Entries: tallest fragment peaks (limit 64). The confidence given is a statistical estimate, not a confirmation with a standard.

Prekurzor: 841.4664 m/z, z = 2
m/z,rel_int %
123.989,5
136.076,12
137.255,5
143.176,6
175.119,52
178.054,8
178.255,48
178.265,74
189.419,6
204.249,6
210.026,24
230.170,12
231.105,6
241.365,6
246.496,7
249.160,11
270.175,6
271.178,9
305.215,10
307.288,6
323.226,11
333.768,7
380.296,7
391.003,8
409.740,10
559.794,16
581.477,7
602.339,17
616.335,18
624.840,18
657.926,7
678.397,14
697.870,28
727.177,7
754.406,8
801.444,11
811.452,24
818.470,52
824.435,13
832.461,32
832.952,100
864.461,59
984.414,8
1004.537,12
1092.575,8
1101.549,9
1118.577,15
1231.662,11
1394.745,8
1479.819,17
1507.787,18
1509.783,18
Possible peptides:
* [+304.2071]-ERLDGENIYIR (prob. 0.99)
Elemental formula: C67[13C]7H121N19[15N]2O23 | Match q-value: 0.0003 | Protein match: Protein 4.1 (Epb41, P48193) | Protein's organism: Mus musculus | Stretches of unproven order: L3-D4, G5-E6
Fragment ions: {"y1": 175.119, "y5": 678.397, "y7": 864.461, "y9": 1092.575, "y10 2+": 624.840, "b4": 818.470, "b6": 1004.537, "b7": 1118.577, "b7 2+": 559.794, "b8": 1231.662, "b8 2+": 616.335, "b9": 1394.745, "b9 2+": 697.870, "b10 2+": 754.406, "y2-NH3": 271.178, "b4-NH3": 801.444, "b7-NH3": 1101.549, "precursor-H2O 2+": 832.461, "precursor-NH3 2+": 832.952, "immonium Y": 136.076, "cleaved tag": 305.215}

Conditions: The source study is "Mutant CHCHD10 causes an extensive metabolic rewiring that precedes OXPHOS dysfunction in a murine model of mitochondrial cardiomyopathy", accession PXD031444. Sample species: Mus musculus. Conditions of this sample: material: heart. Cleaved with trypsin. Peptides were fragmented with HCD and the spectra were recorded on Orbitrap Fusion Lumos.